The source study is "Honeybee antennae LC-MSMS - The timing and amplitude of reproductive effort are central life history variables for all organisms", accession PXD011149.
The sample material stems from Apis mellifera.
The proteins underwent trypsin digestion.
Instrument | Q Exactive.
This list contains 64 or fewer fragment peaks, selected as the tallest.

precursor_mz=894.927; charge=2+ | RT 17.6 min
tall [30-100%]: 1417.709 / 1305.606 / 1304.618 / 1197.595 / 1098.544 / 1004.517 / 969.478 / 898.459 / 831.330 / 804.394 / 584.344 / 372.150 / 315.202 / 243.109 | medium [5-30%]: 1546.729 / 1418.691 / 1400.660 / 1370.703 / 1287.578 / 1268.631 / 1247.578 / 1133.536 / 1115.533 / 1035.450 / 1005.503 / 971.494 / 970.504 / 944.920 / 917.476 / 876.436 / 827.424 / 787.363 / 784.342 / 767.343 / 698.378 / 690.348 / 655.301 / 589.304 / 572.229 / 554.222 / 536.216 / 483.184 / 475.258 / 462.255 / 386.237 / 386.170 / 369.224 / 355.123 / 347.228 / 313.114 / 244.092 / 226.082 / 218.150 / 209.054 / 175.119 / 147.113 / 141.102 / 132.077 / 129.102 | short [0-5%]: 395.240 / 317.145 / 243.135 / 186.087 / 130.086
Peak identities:
* 1304.62 = y(13)
* 372.15 = b(3)
* 243.11 = b(2)
* 1004.52 = y(10)
* 804.39 = y(8)
* 1417.71 = y(14)
* 226.08 = b(2)-NH3
* 1133.54 = y(11)
* 1247.58 = y(12)
* 1546.73 = y(15)
* 1287.58 = y(13)-NH3
* 175.12 = y(1)
* 355.12 = b(3)-NH3
* 917.48 = y(9)
* 690.35 = y(7)
* 589.30 = y(6)
* 475.26 = y(5)
* 767.34 = b(7)-H2O
* 244.09 = internal NE
* 1400.66 = y(14)-NH3
* 1115.53 = y(11)-H2O
* 787.36 = y(8)-NH3
* 243.14 = internal EI
Call: NQEIGNESINTNGTAAR (prob. 99%)
Modifications: none | Elemental formula: C70H117N25O30 | Monoisotopic mass: 1787.8398 Da | Share of listed intensity explained: 42% | Backbone bonds with an ion: 12 of 16 | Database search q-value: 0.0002 | From protein: Transmembrane protein 18 (552460, A0A7M7RBP3) | Residues the ladder does not order: N1-Q2, G13-A16